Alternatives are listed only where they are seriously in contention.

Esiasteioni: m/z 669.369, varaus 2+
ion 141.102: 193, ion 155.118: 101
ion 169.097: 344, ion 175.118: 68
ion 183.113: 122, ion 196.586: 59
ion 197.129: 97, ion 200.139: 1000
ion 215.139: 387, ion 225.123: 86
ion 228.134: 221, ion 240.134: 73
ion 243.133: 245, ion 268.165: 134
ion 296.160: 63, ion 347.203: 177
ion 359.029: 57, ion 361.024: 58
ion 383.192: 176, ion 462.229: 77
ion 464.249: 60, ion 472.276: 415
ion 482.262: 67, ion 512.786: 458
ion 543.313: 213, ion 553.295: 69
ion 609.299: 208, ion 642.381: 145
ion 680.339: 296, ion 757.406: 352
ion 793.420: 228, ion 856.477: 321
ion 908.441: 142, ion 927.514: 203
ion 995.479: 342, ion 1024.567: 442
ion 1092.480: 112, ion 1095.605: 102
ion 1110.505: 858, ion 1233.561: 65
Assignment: EIAPAVDVAPVEK [firm, 99%]
Modifications: none
Molecular formula: C60H100N14O20
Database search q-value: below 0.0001
From protein: AMP-activated protein kinase glycogen-binding domain-containing protein (SMACR_07073, A0A8S8ZLW7)
Neutral mass: 1336.723 Da
Ions assigned: 472.276 [y4], 543.313 [y5], 642.381 [y6], 757.406 [y7], 856.477 [y8], 927.514 [y9], 1024.567 [y10], 512.786 [y10^2], 1095.605 [y11], 243.133 [b2], 482.262 [b5], 225.123 [b2-H2O], 296.160 [b3-H2O], 464.249 [b5-H2O], 215.139 [a2], 141.102 [int(AP-CO)], 169.097 [int(AP)], 197.129 [int(PV)], 240.134 [int(APA)], 268.165 [int(PAV)], 383.192 [int(PAVD)], 553.295 [int(PAVDVA)]
Further peaks fit a co-eluting peptide: NIDSDLAFDTAR/2 at m/z 669.32, with 175.118 [y1], 228.134 [b2], 347.203 [y3], 462.229 [y4], 609.299 [y5], 680.339 [y6], 793.420 [y7], 908.441 [y8], 995.479 [y9], 1092.480 [b10], 1110.505 [y10]

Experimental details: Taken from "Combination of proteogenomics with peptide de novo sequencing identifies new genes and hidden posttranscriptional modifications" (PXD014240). Sample organism: Sordaria macrospora. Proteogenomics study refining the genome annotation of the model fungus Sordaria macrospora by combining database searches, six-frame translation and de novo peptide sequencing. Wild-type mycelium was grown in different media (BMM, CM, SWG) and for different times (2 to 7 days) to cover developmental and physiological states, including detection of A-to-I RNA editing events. The sample: strain: R19027 (wild type); genotype: wild type; genome: PRJNA391581; material: mycelium; time: 7 days; medium: BMM liquid medium; method: trypsin digestion, pH 8. The digestion used trypsin.